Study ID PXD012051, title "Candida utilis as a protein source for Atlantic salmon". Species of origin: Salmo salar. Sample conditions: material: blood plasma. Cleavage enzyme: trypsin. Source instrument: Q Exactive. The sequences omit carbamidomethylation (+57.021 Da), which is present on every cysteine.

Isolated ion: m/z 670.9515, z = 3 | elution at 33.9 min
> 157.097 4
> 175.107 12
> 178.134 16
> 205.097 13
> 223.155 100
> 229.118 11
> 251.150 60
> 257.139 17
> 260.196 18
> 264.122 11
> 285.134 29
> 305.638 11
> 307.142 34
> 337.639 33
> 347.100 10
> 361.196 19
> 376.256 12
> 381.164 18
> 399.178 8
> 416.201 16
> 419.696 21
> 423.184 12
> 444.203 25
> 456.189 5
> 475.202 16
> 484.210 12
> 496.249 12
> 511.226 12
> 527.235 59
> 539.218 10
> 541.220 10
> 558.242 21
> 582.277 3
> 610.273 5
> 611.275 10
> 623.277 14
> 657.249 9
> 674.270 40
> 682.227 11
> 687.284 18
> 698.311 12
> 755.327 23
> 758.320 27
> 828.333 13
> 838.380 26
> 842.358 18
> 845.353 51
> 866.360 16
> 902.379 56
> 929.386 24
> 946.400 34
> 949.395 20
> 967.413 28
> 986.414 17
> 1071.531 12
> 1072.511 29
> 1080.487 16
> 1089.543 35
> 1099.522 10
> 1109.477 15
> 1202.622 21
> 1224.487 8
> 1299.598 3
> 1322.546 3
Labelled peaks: y2 +CK 307.142, y3 +H 444.203, y4 +N 558.242, y5 +E 687.284, y6 +A 758.320, y7 +S 845.353, y7^2+ 423.184, y8 +T 946.400, y9 +Y 1109.477, y10 +D 1224.487, b2 +HF 285.134, b3 +N 399.178, b4 +Q 527.235, b4^2+ 264.122, b5 +M[Oxidation] 674.270, b5^2+ 337.639, b7 +LD 902.379, y4-17 541.220, y7-17 828.333, y8-17 929.386, b3-18 381.164, b5-64 610.273, b5-17 657.249, b7-64 838.380, a2 257.139, int LD 229.118, int M[Oxidation]LDY 539.218
Candidate: HFNQM[Oxidation]LDYTSAENHCK
How sure: 99%
Runners-up: none close
Mass error: -1.7 ppm | Cleavages seen: 13 of 15 | Protein: Lectin (LOC106597314, A0A1S3QVR5) | Residues: 56-71 | Taxon: Salmo salar | Observed mass: 2009.833 Da
Probably co-isolated: HIQEDENTLIK/2 at m/z 670.35, with b2 251.150, y2 260.196, b5 623.277, b7 866.360, b8 967.413, b9 1080.487, y9 1089.543, y10 1202.622